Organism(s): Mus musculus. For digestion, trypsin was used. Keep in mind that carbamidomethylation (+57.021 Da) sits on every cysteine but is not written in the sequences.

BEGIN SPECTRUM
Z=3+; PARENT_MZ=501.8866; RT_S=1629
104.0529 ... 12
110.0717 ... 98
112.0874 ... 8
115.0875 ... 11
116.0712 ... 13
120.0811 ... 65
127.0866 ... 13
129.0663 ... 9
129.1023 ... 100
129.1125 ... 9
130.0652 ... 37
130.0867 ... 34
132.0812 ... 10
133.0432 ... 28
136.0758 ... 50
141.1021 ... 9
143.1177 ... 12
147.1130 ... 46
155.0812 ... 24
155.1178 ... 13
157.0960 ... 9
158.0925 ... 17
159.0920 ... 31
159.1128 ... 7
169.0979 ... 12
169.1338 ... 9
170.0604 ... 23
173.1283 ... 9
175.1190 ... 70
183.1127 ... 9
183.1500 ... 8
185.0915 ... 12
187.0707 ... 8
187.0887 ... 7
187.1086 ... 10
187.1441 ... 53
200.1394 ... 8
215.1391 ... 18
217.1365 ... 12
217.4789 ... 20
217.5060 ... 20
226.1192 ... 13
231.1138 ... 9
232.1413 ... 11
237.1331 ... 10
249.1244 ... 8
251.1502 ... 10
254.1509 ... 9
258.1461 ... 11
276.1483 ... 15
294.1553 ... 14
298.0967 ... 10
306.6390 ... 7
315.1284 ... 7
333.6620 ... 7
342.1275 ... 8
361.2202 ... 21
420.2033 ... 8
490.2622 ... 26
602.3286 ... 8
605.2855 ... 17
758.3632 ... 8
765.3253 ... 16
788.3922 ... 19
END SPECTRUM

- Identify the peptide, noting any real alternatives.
  GVHCWVCDESVR (very high)

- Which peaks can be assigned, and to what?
  imm. H 110.0717 | imm. R-NH3 112.0874 | a2 129.1023 | imm. R 129.1125 | imm. C(cam) 133.0432 | b2 157.0960 | y1-NH3 158.0925 | imm. W 159.0920 | y1 175.1190 | b3-H2O 276.1483 | b3 294.1553 | y3 361.2202 | y4 490.2622 | y5 605.2855 | y6 765.3253

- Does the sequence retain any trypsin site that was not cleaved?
  Zero missed sites.